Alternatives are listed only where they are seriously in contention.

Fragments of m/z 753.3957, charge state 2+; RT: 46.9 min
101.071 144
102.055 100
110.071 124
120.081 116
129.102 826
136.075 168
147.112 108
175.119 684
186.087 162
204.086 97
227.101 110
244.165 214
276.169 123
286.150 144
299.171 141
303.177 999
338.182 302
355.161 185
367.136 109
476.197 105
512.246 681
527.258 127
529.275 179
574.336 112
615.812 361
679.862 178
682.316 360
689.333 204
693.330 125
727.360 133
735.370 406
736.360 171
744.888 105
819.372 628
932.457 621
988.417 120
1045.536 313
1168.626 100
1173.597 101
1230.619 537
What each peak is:
175.12	y1 +R
338.18	y2 +Y
682.32	y5 +SQE
819.37	y6 +H
932.46	y7 +L
1045.54	y8 +I
1173.60	y9 +Q
1230.62	y10 +G
615.81	y10^2+
679.86	y11^2+ +K
276.17	b2 +FK
574.34	b5 +GQI
744.89	p-NH3^2+
186.09	int(GQ)
299.17	int(GQI)
101.07	Imm-Q
102.06	Imm-E
110.07	Imm-H
120.08	Imm-F
136.08	Imm-Y
Proposed peptide: FKGQILHSQEYR (very strong)
Molecular formula: C68H104N20O19 | Mass error: -1.2 ppm | Explained intensity: 51% | Bonds covered: 9 of 11 | From protein: Dimethylaniline monooxygenase [N-oxide-forming] 4 (Fmo4, Q8VHG0) | Protein positions: 166-177 | Neutral mass: 1504.777 Da | Order not fixed by the main ion series: S8-E10

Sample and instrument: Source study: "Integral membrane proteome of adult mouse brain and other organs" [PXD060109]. The analysed material came from Mus musculus. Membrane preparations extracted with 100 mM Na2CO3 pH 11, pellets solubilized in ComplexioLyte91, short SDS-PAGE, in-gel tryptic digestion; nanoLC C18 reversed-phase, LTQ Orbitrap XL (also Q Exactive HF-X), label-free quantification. Sample details: genotype: wild type; material: intestine; extract: integral membrane fraction (carbonate-extracted); time: adult. The digesting enzyme was trypsin.